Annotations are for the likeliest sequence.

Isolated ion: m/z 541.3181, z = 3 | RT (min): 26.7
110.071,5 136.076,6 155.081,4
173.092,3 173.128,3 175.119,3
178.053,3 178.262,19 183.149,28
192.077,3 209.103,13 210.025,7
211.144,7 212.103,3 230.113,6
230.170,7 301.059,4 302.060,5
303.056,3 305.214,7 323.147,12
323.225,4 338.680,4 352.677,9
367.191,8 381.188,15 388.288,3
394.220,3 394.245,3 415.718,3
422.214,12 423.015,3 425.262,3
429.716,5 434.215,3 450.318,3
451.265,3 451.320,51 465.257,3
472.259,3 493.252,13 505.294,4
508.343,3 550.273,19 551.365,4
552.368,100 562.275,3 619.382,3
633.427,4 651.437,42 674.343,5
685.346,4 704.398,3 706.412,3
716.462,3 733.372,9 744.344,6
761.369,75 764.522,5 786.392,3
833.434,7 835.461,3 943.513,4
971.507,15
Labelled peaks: H immonium = 110.07 | int. GP = 155.08 | int. PI-CO = 183.15 | b2 = 209.10 | int. PI = 211.14 | int. GPG = 212.10 | tag ion = 305.21 | b3 = 323.15 | b8(2+) = 352.68 | b9(2+) = 381.19 | a4 = 394.22 | b4 = 422.21 | b10(2+) = 429.72 | y1 = 451.32 | a5 = 465.26 | b5 = 493.25 | b6 = 550.27 | y2 = 552.37 | y3-H2O = 633.43 | y3 = 651.44 | a9 = 733.37 | b9-NH3 = 744.34 | b9 = 761.37 | y4 = 764.52 | a11 = 943.51 | b11 = 971.51
Peptide matches:
1. AHNVAGPGGPIVTK(+304.21) - 99%
Modifications: a TMTpro tag on K14 | Chemical formula: C66[13C]7H121N19[15N]2O20 | Precursor error: +3.2 ppm | Backbone bonds with an ion: 11 of 13 | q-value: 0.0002 | Source protein: Myosin-binding protein C, cardiac-type (Mybpc3, O70468) | Residues whose order the peaks leave open: A1-H2, P7-G8

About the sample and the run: Species: Mus musculus. Sample details: material: heart. Cleavage enzyme: trypsin. Tandem mass spectra were obtained on Orbitrap Fusion Lumos by means of HCD fragmentation.